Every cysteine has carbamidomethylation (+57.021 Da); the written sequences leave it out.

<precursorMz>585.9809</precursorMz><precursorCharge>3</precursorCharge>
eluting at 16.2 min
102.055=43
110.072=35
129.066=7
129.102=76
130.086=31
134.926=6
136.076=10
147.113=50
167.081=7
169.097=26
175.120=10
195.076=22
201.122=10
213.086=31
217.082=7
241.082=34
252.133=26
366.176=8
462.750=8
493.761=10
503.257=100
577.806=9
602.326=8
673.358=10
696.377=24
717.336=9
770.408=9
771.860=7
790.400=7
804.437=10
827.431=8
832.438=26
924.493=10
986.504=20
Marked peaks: {"y1": 175.12, "y5": 503.26, "y5(2+)": 252.13, "y6": 602.33, "y7": 673.36, "y8": 770.41, "y9": 827.43, "y10": 924.49, "y10(2+)": 462.75, "b3": 366.18, "b8": 832.44, "b10": 986.50, "b10(2+)": 493.76, "b12(2+)": 577.81, "a2": 201.12, "int PA": 169.10, "imm(H)": 110.07}
Best candidate: DLHARPAAPGPAVPSSGR
Confidence: 90%
Other possibilities: none close
Mods: none | Calculated mass: 1754.9176 Da | Precursor mass error: +1.9 ppm | Intensity explained: 46% | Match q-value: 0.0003 | Protein's organism: Homo sapiens | Order not fixed by the main ion series: D1-H3, A4-A8, P14-G17

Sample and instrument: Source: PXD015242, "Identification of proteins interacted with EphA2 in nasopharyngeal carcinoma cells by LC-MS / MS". The sample was taken from Homo sapiens. Experimental condition: strain: 5-8F nasopharyngeal carcinoma cell line; material: cell lysate; health: nasopharyngeal carcinoma; extract: anti-EphA2 co-immunoprecipitate, SDS-PAGE in-gel tryptic digest. Peptides were produced with trypsin as the protease. The mass spectrometer used was Q Exactive, with HCD as the fragmentation method.